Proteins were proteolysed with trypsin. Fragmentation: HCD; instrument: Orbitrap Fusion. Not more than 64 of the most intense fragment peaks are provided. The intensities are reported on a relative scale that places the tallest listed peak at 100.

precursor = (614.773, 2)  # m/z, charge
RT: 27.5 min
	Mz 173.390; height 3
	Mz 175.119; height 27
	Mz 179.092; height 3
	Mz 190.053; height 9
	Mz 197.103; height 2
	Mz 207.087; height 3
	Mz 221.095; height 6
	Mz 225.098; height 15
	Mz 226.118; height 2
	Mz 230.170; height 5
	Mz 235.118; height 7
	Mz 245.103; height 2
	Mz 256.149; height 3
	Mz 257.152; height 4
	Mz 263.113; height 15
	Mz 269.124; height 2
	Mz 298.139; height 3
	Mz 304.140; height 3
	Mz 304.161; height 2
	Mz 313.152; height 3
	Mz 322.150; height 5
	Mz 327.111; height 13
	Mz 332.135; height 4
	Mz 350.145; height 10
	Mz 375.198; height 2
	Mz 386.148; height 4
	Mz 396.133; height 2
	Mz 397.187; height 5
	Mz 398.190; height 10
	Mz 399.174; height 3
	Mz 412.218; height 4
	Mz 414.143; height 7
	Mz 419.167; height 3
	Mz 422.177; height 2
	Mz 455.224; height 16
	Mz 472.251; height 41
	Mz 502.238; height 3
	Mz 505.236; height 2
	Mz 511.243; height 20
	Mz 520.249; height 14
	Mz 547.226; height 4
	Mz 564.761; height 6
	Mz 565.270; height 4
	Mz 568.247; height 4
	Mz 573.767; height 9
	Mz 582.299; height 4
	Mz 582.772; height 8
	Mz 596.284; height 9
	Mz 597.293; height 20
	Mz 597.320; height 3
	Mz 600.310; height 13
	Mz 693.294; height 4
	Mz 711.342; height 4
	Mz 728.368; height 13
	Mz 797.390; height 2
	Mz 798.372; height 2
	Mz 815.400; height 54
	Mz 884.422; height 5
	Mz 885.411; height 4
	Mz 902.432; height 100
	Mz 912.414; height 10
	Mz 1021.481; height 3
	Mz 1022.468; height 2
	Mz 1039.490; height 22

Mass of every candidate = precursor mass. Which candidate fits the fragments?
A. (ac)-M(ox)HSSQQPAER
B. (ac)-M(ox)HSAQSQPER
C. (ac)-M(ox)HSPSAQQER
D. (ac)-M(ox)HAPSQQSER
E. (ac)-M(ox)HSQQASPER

Answer: A
The number of matched b and y ions is 13 for A, 9 for B, 10 for C, 7 for D and 9 for E.

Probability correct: 0.99
Peak identities: {"175.119": "y1+ +R", "304.161": "y2+ +E", "375.198": "y3+ +A", "472.251": "y4+ +P", "600.310": "y5+ +Q", "728.368": "y6+ +Q", "815.400": "y7+ +S", "902.432": "y8+ +S", "1039.490": "y9+ +H", "520.249": "y9++", "190.053": "b1+ +(ac)-M(ox)", "327.111": "b2+ +H", "414.143": "b3+ +S", "455.224": "y4-NH3+", "582.299": "y5-H2O+", "711.342": "y6-NH3+", "797.390": "y7-H2O+", "798.372": "y7-NH3+", "884.422": "y8-H2O+", "885.411": "y8-NH3+", "1021.481": "y9-H2O+", "1022.468": "y9-NH3+", "511.243": "y9-H2O++", "263.113": "b2-CH4SO+", "350.145": "b3-CH4SO+", "396.133": "b3-H2O+", "693.294": "b6-CH4SO+", "419.167": "b7-NH3++", "386.148": "a3+", "582.772": "precursor-CH4SO++", "197.103": "internal HS-CO", "207.087": "internal HS-H2O", "225.098": "internal HS", "226.118": "internal QP", "298.139": "internal PAE"}